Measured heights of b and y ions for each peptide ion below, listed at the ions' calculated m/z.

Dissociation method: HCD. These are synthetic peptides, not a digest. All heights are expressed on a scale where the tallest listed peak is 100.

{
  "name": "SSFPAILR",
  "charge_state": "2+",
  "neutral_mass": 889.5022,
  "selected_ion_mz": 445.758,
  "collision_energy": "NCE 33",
  "peaks": [[175.071, 8, "b2+"], [175.119, 22, "y1+"], [285.192, 32, "y5++"], [288.203, 5, "y2+"], [401.287, 12, "y3+"], [472.324, 28, "y4+"], [569.377, 100, "y5+"], [716.445, 13, "y6+"], [803.477, 2, "y7+"]]
}

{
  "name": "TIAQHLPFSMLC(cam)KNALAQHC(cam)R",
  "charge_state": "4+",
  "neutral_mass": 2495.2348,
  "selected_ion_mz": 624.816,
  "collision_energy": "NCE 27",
  "peaks": [[175.119, 9, "y1+"], [215.139, 40, "b2+"], [236.608, 5, "y3++"], [286.176, 6, "b3+"], [332.692, 3, "b6++"], [335.150, 9, "y2+"], [336.156, 5, "y5++"], [381.219, 3, "b7++"], [428.216, 3, "y7++"], [454.753, 2, "b8++"], [457.564, 5, "y11+++"], [472.209, 23, "y3+"], [485.238, 5, "y8++"], [498.269, 4, "b9++"], [530.255, 5, "y13+++"], [549.285, 15, "y9++"], [551.294, 10, "b5+"], [571.625, 3, "b15+++"], [579.278, 2, "y14+++"], [600.267, 16, "y4+"], [609.320, 2, "b16+++"], [611.629, 27, "y15+++"], [629.301, 25, "y10++"], [649.323, 14, "y16+++"], [664.378, 21, "b6+"], [671.304, 28, "y5+"], [685.843, 22, "y11++"], [695.010, 23, "y17+++"], [737.696, 5, "y18+++"], [751.363, 19, "y12++"], [761.375, 100, "y19+++"], [784.388, 9, "y6+"], [794.879, 26, "y13++"], [799.070, 3, "y20+++"], [821.416, 7, "b14++"], [855.425, 5, "y7+"], [856.934, 33, "b15++"], [868.413, 9, "y14++"], [908.499, 4, "b8+"], [913.476, 2, "b16++"], [916.939, 69, "y15++"], [969.468, 9, "y8+"], [973.482, 10, "y16++"], [995.531, 6, "b9+"], [1013.024, 3, "b18++"], [1042.011, 7, "y17++"], [1126.571, 4, "b10+"], [1239.655, 2, "b11+"]]
}

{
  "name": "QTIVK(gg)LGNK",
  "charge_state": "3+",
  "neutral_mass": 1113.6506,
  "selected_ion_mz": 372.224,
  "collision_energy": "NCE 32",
  "peaks": [[147.113, 29, "y1+"], [216.134, 4, "y4++"], [230.114, 10, "b2+"], [261.156, 26, "y2+"], [318.177, 100, "y3+"], [337.203, 5, "y5++"], [343.198, 6, "b3+"], [386.737, 3, "y6++"], [427.758, 2, "b7++"], [431.261, 98, "y4+"], [673.399, 14, "y5+"], [772.468, 8, "y6+"]]
}

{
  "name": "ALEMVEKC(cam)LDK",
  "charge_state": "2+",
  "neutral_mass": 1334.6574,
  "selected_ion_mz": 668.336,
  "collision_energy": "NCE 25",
  "peaks": [[147.113, 40, "y1+"], [185.128, 40, "b2+"], [314.171, 40, "b3+"], [511.754, 20, "y8++"], [576.275, 100, "y9++"], [632.817, 20, "y10++"], [663.349, 20, "y5+"], [792.392, 60, "y6+"], [891.460, 40, "y7+"], [1022.501, 40, "y8+"], [1151.543, 40, "y9+"], [1189.559, 20, "b10+"]]
}

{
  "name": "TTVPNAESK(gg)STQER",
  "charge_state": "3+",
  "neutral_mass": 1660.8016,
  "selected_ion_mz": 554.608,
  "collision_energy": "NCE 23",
  "peaks": [[203.103, 12, "b2+"], [302.171, 2, "b3+"], [475.239, 2, "y7++"], [533.268, 1, "y4+"], [620.300, 4, "y5+"], [632.300, 2, "y10++"], [680.826, 100, "y11++"], [730.360, 39, "y12++"], [780.884, 3, "y13++"], [949.470, 1, "y7+"]]
}

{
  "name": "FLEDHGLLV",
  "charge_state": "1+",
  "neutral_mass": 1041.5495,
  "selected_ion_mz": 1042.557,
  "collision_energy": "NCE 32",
  "peaks": [[231.170, 2, "y2+"], [261.160, 9, "b2+"], [390.202, 2, "b3+"], [505.229, 5, "b4+"], [538.335, 26, "y5+"], [642.288, 43, "b5+"], [653.362, 8, "y6+"], [699.310, 94, "b6+"], [782.404, 6, "y7+"], [812.394, 100, "b7+"], [925.478, 55, "b8+"]]
}

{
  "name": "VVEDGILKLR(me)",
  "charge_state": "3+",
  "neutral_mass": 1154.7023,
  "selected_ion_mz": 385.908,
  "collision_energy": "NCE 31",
  "peaks": [[189.135, 28, "y1+"], [199.144, 14, "b2+"], [272.202, 10, "y4++"], [302.219, 31, "y2+"], [328.745, 8, "y5++"], [357.255, 44, "y6++"], [414.769, 56, "y7++"], [430.314, 67, "y3+"], [479.290, 24, "y8++"], [528.824, 7, "y9++"], [543.398, 100, "y4+"], [656.482, 14, "y5+"], [713.503, 27, "y6+"], [828.530, 62, "y7+"], [957.573, 15, "y8+"]]
}